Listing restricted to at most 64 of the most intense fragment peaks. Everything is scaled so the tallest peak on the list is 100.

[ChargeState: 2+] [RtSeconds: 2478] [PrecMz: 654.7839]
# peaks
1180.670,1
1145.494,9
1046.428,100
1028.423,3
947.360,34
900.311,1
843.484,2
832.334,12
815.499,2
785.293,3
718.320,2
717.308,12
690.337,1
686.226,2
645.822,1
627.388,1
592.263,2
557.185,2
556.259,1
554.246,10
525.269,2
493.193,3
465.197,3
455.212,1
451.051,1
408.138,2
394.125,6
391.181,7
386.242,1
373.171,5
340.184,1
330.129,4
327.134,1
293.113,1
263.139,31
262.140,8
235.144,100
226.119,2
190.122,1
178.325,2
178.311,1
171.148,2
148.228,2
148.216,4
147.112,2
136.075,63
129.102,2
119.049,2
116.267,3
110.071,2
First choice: YVVDDYYEDK (almost certain)
Precursor mass error: -1.9 ppm
Peaks accounted for:
- y(1)-H2O, 129.102
- immonium Y, 136.075
- y(1), 147.112
- a(2), 235.144
- y(2), 262.140
- b(2), 263.139
- internal YE, 293.113
- internal YY, 327.134
- internal VDD, 330.129
- y(3)-H2O, 373.171
- y(3), 391.181
- internal DDY, 394.125
- internal YED, 408.138
- internal VDDY, 493.193
- y(4), 554.246
- internal DDYY, 557.185
- b(5), 592.263
- y(5), 717.308
- y(6), 832.334
- y(7), 947.360
- y(8)-H2O, 1028.423
- y(8), 1046.428
- y(9), 1145.494

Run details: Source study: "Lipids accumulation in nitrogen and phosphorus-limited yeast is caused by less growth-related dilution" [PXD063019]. Organisms in this study: Yarrowia lipolytica and Rhodotorula toruloides. Enzyme: trypsin. Precursor fragmentation: HCD.